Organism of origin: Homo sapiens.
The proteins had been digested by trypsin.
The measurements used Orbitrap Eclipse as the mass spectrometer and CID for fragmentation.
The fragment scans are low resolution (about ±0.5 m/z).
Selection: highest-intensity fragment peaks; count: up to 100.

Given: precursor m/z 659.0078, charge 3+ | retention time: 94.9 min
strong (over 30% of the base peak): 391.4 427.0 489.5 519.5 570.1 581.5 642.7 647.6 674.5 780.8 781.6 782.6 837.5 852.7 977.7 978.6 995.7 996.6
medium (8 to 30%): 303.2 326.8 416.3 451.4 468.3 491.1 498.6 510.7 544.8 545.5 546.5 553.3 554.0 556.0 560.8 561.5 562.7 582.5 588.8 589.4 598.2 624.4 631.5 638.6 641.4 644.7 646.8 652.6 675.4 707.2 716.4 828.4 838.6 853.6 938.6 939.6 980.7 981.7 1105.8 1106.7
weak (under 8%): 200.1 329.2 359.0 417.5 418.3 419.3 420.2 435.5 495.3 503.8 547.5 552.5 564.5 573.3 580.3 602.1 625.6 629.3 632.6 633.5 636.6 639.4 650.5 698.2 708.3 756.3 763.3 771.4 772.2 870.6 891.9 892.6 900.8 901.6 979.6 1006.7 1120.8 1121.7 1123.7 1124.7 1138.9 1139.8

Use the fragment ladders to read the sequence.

The neutral mass calculated from the precursor m/z 659.0078 and charge 3+ is 1974.002 Da.

y series (read from the C-terminus; start 19.018, water plus a proton):
y2 303.2: +284.2 = tentatively F + H, or H + M(+15.99), or Q + R, order unknown
y3 416.3: +113.1 = L/I
y4 545.5: +129.2 = E
y5 674.5: +129.0 = E
y6 837.5: +163.0 = Y
y7 938.6: +101.1 = T
y8 995.7: +57.1 = G
y9 1123.7: +128.0 = Q
Going from the last y ion to the whole peptide (MH+): 851.3 = tentatively D + K(+304.21), after taking off the terminal +304.21, order unknown

b series, read from the N-terminus, beginning at a proton (1.007):
b1 468.3: +467.3 = Y with the terminal +304.21
b2 581.5: +113.2 = L/I
b3 652.6: +71.1 = A
b4 781.6: +129.0 = E
b5 852.7: +71.1 = A
b6 980.7: +128.0 = Q

These steps get as far as [+304.2071]-YLAEAQGTYEEL[gap 284.2], leaving the gaps open. Mass does not tell L from I, so L stands for either.

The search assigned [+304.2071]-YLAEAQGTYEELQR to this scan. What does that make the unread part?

284.2 = QR (calculated 284.160)
Whole peptide: calculated 1974.002 Da, measured 1974.002.

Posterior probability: 0.99
What each peak is: 427.0 (b5(2+)); 642.7 (b9-H2O(2+)); 781.6 (b4); 837.5 (y6); 519.5 (b7(2+)); 570.1 (b8(2+)); 674.5 (y5); 780.8 (b11(2+)); 995.7 (y8); 782.6 (b4 13C); 852.7 (b5); 581.5 (b2); 980.7 (b6); 545.5 (y4); 838.6 (y6 13C); 562.7 (y9(2+)); 853.6 (b5 13C); 675.4 (y5 13C); 981.7 (b6 13C); 938.6 (y7); 416.3 (y3); 598.2 (y10(2+)); 707.2 (b10-H2O(2+)); 303.2 (y2); 546.5 (y4 13C); 468.3 (b1); 582.5 (b2 13C); 498.6 (y8(2+)); 652.6 (b3); 939.6 (y7 13C); 624.4 (a3); 417.5 (y3 13C); 1123.7 (y9); 698.2 (y12(2+)); 1124.7 (y9 13C)